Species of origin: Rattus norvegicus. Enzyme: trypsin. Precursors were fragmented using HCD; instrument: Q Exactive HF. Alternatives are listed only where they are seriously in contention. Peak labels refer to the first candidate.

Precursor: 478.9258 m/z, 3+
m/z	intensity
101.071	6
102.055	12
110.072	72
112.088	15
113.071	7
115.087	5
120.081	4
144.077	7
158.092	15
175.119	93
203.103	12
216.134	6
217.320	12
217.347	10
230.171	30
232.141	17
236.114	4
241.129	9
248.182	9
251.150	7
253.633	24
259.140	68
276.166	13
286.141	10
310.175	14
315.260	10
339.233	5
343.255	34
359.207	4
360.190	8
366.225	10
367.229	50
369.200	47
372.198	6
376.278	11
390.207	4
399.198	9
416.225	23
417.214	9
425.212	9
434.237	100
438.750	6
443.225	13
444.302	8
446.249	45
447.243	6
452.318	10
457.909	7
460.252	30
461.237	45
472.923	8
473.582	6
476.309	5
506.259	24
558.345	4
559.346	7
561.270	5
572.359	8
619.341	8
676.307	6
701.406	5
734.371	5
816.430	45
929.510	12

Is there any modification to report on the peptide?
Yes, specifically a TMT 6/10/11-plex tag on the N-terminus.

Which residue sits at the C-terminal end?
Arginine, i.e. R.

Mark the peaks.
175.119 y1+, 232.141 y2+, 369.200 y3+, 506.259 y4+, 253.633 y4++, 619.341 y5+, 310.175 y5++, 734.371 y6+, 343.255 b1+, 444.302 b2+, 572.359 b3+, 701.406 b4+, 816.430 b5+, 929.510 b6+, 158.092 y1-NH3+, 315.260 a1+, 472.923 prec-H2O+++, 101.071 immonium Q, 102.055 immonium E, 110.072 immonium H, 112.088 immonium R-NH3, 230.171 intact tag

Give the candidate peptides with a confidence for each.
[+229.1629]-LTQEDLHHGR - 99%

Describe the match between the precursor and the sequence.
-1.6 ppm, based on a calculated m/z of 478.9265.

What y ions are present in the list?
y1, y2, y3, y4, y5 and y6.